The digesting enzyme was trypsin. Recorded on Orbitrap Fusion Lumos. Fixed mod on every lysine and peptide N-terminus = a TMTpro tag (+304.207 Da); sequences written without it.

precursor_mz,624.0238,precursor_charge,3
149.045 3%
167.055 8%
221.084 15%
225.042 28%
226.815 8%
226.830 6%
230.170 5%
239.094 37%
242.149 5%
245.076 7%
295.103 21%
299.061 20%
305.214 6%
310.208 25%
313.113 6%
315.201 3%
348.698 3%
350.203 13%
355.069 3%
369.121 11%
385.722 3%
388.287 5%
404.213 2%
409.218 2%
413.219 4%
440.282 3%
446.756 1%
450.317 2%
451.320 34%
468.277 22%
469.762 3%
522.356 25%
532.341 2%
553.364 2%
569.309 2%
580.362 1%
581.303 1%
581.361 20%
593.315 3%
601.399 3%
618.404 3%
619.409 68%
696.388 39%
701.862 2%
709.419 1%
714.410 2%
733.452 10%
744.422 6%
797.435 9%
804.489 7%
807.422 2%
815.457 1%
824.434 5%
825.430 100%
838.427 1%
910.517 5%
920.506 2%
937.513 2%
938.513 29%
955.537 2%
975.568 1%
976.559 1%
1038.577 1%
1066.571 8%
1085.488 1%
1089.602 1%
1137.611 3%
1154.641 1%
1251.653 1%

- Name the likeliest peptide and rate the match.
  YIN[Deamidated]ELQANPAK [near certain, 99%]

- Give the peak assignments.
  451.320 -> y1, 522.356 -> y2, 619.409 -> y3, 310.208 -> y3^2, 733.452 -> y4, 804.489 -> y5, 468.277 -> b1, 581.361 -> b2, 696.388 -> b3, 825.430 -> b4, 938.513 -> b5, 1066.571 -> b6, 1137.611 -> b7, 1251.653 -> b8, 601.399 -> y3-H2O, 807.422 -> b4-H2O, 920.506 -> b5-H2O, 440.282 -> a1, 553.364 -> a2, 797.435 -> a4, 910.517 -> a5, 1038.577 -> a6, 242.149 -> internal LQ, 245.076 -> internal N[Deamidated]E, 305.214 -> whole tag